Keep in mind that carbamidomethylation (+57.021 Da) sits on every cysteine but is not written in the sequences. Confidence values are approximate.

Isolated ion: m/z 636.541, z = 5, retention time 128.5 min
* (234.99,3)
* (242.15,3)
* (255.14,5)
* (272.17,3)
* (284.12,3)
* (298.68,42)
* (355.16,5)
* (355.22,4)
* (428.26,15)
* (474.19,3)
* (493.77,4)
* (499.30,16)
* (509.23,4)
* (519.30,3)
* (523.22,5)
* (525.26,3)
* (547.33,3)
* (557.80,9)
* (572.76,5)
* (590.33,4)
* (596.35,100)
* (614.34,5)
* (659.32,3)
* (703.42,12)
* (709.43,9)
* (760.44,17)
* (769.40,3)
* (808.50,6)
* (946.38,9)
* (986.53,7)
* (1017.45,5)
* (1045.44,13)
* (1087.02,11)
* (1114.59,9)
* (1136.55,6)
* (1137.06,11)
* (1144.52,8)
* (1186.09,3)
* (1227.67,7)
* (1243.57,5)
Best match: AAVKGYLGPEQLPDCLKGCDVVVIPAGVPR, 99%
Modified residues: only the fixed ones; Molecular formula: C141H232N38O41S2; Bonds covered: 15 of 29; Organism: Homo sapiens
What each peak is: {"272.17": "y2", "428.26": "y4", "499.30": "y5", "596.35": "y6", "298.68": "y6^2+", "709.43": "y7", "355.22": "y7^2+", "808.50": "y8", "242.15": "b3", "590.33": "b6", "703.42": "b7", "760.44": "b8", "986.53": "b10", "493.77": "b10^2+", "1114.59": "b11", "557.80": "b11^2+", "1227.67": "b12", "614.34": "b12^2+", "1087.02": "b20^2+", "1136.55": "b21^2+", "1186.09": "b22^2+", "255.14": "y2-NH3", "284.12": "internal GPE", "355.16": "internal PEQ", "1137.06": "b21^2+ 13C"}

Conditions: The study's record names Homo sapiens and Mus musculus. Proteins were digested with trypsin. What were the spectra measured on? Q Exactive.